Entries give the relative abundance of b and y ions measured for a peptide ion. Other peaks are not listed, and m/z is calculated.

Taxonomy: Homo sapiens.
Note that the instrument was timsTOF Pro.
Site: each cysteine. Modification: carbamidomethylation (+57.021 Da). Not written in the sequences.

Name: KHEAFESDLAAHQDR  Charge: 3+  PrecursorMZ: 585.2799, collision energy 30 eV
266.161 9 b2
278.135 14 y4++
290.146 8 y2
307.158 7 b5++
313.654 5 y5++
349.172 7 y6++
371.680 12 b6++
395.204 6 b3
405.714 39 y7++
415.196 8 b7++
418.204 42 y3
463.228 9 y8++
466.241 19 b4
472.709 14 b8++
506.744 14 y9++
529.251 21 b9++
555.263 86 y4
564.770 8 b10++
571.265 6 y10++
600.288 14 b11++
613.309 14 b5
626.300 62 y5
644.799 15 y11++
668.818 5 b12++
680.318 20 y12++
697.338 100 y6
732.847 4 b13++
742.352 18 b6
744.839 26 y13++
790.360 8 b14++
810.422 59 y7
813.369 18 y14++
829.384 6 b7
925.449 12 y8
944.411 33 b8
1012.481 39 y9
1057.495 13 b9
1128.532 13 b10
1141.523 6 y10
1199.569 9 b11
1288.592 3 y11
1359.629 4 y12
1488.671 3 y13

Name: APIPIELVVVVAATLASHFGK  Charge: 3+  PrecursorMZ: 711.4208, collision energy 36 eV
380.211 74 y7++
575.294 81 y5
600.840 48 y12++
646.331 41 y6
759.415 80 y7
820.972 77 y16++
833.513 46 b8
860.462 34 y8
926.041 100 y18++
931.500 44 y9
1002.537 39 y10
1101.605 26 y11
1299.742 37 y13

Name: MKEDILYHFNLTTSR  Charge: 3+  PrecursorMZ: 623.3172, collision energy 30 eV
488.254 100 y8++
569.786 65 y9++
577.330 44 y5
589.289 88 b9++
691.373 25 y6
804.904 66 y13++
838.442 46 y7
868.952 56 y14++
893.444 36 b7
975.501 70 y8
1138.564 65 y9

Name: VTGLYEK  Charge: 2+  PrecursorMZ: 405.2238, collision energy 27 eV
201.123 31 b2
258.145 17 b3
276.155 7 y2
439.219 43 y3
534.292 52 b5
552.303 25 y4
609.324 49 y5
710.372 100 y6

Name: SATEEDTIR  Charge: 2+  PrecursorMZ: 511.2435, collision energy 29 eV
260.124 41 b3
389.251 39 y3
504.278 44 y4
633.320 84 y5
762.363 57 y6
863.411 100 y7
934.448 15 y8

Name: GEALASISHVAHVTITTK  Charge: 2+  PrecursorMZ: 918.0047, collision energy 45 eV
371.193 69 b4
462.292 93 y4
563.340 92 y5
662.408 97 y6
729.378 89 b8
799.467 34 y7
870.504 61 y8
965.505 68 b10
969.573 52 y9
1036.542 56 b11
1106.632 25 y10
1173.601 29 b12
1193.664 100 y11
1272.670 77 b13
1393.780 56 y13

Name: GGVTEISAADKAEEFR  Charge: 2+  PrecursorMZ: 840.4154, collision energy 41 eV
322.187 45 y2
444.209 56 b5
451.230 36 y3
557.293 44 b6
651.310 100 y5
779.405 30 y6
786.399 62 b9
894.432 48 y7
965.469 37 y8
1036.506 34 y9
1100.558 41 b12
1123.538 53 y10
1236.622 28 y11
1358.643 37 b14
1365.664 13 y12
1466.712 37 y13

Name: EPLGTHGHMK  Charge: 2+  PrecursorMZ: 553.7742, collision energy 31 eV
415.212 100 y3
472.234 63 y4
609.293 75 y5
767.362 23 y7
880.446 45 y8
960.436 56 b9